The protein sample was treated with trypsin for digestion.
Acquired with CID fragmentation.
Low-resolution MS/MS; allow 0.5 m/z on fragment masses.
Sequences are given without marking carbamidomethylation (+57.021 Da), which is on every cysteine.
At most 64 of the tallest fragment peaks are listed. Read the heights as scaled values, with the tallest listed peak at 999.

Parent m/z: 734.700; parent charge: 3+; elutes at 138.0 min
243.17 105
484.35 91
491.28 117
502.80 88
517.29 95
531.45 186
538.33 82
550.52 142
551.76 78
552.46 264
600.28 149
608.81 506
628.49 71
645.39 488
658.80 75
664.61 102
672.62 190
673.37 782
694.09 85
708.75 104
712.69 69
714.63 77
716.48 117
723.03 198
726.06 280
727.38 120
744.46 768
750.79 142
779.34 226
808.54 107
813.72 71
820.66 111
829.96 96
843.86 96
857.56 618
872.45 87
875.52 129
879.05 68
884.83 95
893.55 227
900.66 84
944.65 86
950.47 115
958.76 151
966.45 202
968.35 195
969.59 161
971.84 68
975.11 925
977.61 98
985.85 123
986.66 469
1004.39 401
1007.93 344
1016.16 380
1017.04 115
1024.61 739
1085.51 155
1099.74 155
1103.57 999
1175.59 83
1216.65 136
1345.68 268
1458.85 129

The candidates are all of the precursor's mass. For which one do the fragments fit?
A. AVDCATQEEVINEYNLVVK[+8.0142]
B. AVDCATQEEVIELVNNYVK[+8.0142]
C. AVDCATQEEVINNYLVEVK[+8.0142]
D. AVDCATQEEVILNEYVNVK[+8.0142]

B

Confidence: 99%
Fragment matches:
b9^2	502.80
b5	517.29
y4	531.45
y9^2	550.52
b10^2	552.46
b6-18 or y10^2	600.28
b11^2	608.81
y5-17	628.49
y5	645.39
y11^2 or b12-18^2	664.61
b12^2	673.37
y6-17	727.38
y6	744.46
b14^2	779.34
y14^2	843.86
y7	857.56
b8	875.52
y15^2	879.05
b16^2	893.55
b17^2	975.11
y8	986.66
b9	1004.39
b18^2	1024.61
b10-18	1085.51
y9	1099.74
b10	1103.57
b11	1216.65
b12	1345.68
b13	1458.85